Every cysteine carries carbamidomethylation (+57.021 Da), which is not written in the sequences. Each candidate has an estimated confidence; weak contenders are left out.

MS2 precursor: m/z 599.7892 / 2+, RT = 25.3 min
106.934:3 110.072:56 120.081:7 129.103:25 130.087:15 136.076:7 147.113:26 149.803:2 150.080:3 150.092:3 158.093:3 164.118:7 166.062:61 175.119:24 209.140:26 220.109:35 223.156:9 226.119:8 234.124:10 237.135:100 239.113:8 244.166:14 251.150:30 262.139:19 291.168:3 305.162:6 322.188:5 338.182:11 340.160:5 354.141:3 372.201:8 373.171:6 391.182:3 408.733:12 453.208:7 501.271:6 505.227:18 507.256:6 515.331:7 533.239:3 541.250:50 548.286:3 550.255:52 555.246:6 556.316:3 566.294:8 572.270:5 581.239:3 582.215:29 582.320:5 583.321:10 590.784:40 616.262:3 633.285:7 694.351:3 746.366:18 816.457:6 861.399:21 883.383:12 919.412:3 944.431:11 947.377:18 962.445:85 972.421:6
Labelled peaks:
147.113,y1
262.139,y2
391.182,y3
505.227,y4
633.285,y5
746.366,y6
861.399,y7
962.445,y8
550.255,y9 2+
237.135,b2
338.182,b3
453.208,b4
566.294,b5
694.351,b6
129.103,y1-H2O
130.087,y1-NH3
373.171,y3-H2O
616.262,y5-NH3
944.431,y8-H2O
541.250,y9-H2O 2+
548.286,b5-H2O
209.140,a2
590.784,precursor-H2O 2+
239.113,int. HT
354.141,int. HTD
110.072,immonium H
Candidate sequences:
1. VHTDIQNEDK (99%)
Calculated mass: 1197.5626 Da
Mass error: +1.1 ppm
Intensity explained: 61%
Bonds covered: 9 of 9
Source protein: Serine/threonine-protein kinase SMG1 (SMG1, E1BW33)
Precursor neutral mass: 1197.564 Da
Order not fixed by the main ion series: none

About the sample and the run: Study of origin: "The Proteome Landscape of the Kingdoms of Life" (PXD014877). The sample: organism: Gallus gallus; fraction: high-pH fraction 7. Peptides were generated by digestion with trypsin. For these measurements the instrument was Q Exactive and fragmentation was done by HCD.